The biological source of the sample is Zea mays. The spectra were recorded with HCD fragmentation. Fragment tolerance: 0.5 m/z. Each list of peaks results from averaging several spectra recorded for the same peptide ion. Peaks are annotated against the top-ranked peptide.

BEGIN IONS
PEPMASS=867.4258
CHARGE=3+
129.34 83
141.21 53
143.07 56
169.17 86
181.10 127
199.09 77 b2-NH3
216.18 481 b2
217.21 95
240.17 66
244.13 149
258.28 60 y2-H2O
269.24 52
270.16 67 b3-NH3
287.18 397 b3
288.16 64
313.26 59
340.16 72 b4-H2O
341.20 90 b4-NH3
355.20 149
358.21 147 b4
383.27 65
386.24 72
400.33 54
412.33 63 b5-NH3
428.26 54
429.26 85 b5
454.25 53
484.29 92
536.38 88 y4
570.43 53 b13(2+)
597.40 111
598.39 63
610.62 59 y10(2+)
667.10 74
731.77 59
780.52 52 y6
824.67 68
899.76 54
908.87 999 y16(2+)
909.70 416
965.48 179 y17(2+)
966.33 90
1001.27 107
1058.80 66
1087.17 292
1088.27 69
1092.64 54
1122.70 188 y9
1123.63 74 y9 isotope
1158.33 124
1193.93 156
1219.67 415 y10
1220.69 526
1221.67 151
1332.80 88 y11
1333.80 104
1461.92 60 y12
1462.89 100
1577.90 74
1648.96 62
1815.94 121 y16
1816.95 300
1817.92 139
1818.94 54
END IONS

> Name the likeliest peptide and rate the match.
SQAAAGDALPAADELPGERPFPYEK
Confidence in the match: 99%
Not ruled out: -